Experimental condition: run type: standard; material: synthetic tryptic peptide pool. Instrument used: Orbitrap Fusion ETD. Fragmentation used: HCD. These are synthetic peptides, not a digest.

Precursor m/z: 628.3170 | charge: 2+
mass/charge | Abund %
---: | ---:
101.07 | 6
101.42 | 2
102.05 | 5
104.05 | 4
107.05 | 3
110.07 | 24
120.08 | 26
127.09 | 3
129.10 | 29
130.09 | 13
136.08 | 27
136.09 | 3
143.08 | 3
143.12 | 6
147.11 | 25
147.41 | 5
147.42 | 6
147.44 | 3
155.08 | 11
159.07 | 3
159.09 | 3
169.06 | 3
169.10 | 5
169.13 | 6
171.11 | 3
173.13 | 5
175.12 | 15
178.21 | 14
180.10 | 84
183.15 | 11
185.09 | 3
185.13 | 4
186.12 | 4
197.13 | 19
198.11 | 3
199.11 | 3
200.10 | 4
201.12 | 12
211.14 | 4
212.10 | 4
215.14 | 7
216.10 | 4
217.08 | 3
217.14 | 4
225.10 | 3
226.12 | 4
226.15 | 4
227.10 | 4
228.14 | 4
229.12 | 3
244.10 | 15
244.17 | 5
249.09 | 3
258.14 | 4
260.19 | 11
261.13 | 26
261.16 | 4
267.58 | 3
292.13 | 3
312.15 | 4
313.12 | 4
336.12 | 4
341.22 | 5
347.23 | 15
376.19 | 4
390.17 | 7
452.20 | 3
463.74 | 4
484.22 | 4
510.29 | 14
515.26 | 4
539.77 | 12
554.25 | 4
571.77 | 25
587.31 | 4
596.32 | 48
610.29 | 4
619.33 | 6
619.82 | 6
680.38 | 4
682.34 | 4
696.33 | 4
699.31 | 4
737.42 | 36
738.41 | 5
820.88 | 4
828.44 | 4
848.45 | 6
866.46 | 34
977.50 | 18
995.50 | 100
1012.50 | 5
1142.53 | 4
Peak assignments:
147.11,y1
260.19,y2
347.23,y3
510.29,y4
680.38,y6
737.42,y7
866.46,y8
995.50,y9
1142.53,y10
571.77,y10^2+
261.13,b2
390.17,b3
129.10,y1-18
130.09,y1-17
848.45,y8-18
977.50,y9-18
539.77,y10-64^2+
197.13,b2-64
682.34,b7-64
596.32,prec-64^2+
143.12,int(GI-28)
171.11,int(GI)
173.13,int(SL-28)
201.12,int(SL)
228.14,int(GGI)
244.10,int(EGG)
102.05,Imm-E
104.05,Imm-M
136.08,Imm-Y
738.41,y7 isotope
Shortlist:
* LM[Oxidation]EEGGIYSLK - near certain, 99%
Mods: oxidation on M2 | Molecular formula: C55H90N12O19S | Error: +2.3 ppm | Matched intensity: 57% | Bond coverage: 9 of 10 | Neutral mass: 1254.619 Da | Specificity: one end was not made by the enzyme